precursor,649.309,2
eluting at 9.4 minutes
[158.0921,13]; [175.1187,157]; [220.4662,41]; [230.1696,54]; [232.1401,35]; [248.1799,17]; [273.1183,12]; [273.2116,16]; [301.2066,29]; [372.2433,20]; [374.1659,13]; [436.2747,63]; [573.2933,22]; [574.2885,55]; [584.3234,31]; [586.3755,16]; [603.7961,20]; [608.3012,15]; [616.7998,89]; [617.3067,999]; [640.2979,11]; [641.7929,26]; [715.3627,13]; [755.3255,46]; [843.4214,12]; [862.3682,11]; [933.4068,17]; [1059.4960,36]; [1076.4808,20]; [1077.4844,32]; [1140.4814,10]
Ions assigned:
- y1, 175.12
- b1, 301.21
- b2, 372.24
- y1-NH3, 158.09
- y2-NH3, 273.12
- y3-NH3, 374.17
- y7-CH4SO, 862.37
- y8-CH4SO, 933.41
- b4-CH4SO, 584.32
- b5-CH4SO, 715.36
- b6-CH4SO, 843.42
- b8-CH4SO, 1059.50
- a1, 273.21
- parent-CH4SO^2, 617.31
- parent-H2O^2, 640.30
- cleaved tag, 230.17
Proposed peptides: {"(tmt)-AAM(ox)EMQTDR": "uncertain", "(tmt)-AAMEM(ox)QTDR": "outside chance"}
The site of the modification is ambiguous.
Organism: Oceanidesulfovibrio marinus | Measured neutral mass: 1296.603 Da

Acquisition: The sample derives from Oceanidesulfovibrio marinus. Sample details: run type: fraction series; strain: CS1; material: cells. Digestion: trypsin. The spectra come from Q Exactive Plus, and fragmentation was by HCD.